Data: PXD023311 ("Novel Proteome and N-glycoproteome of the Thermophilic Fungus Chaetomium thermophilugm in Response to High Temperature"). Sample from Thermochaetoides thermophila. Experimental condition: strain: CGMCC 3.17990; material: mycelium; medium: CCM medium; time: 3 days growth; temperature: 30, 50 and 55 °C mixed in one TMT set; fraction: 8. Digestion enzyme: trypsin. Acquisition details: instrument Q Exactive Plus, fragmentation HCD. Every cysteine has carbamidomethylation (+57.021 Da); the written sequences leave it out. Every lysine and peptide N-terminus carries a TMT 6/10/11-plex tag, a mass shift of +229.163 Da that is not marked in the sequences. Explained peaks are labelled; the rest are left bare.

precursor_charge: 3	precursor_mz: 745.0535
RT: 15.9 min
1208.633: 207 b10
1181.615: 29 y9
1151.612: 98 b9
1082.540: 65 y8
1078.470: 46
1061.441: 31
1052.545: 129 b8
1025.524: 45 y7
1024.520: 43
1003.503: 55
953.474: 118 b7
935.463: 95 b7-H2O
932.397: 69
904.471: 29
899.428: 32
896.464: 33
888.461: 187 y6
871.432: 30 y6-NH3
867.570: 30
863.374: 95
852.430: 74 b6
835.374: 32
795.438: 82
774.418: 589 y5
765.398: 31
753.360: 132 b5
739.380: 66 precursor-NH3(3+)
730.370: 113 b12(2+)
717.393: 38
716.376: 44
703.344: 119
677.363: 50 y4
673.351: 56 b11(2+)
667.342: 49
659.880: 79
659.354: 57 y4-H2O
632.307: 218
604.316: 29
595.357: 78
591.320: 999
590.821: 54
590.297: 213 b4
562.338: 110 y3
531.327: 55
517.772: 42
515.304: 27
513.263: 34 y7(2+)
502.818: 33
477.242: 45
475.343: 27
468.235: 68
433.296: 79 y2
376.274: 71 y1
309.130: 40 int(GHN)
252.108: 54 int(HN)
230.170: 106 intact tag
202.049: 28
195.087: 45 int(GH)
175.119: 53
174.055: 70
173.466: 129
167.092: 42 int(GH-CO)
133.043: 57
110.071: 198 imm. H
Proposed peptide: TSGN(+0.98)YVTVVGHNPDEGK
Probability: 0.95
PTMs: deamidation on N4; Elemental formula: C91[13C]8H155N23[15N]2O33; Calculated monoisotopic mass: 2232.1428 Da; Intensity explained: 52%; Protein match: 60S ribosomal protein L2-like protein (CTHT_0023090, G0S4P8); Residues: 129-145; Taxon: Chaetomium thermophilum; Measured neutral mass: 2232.139 Da; Residues whose order the peaks leave open: T1-N4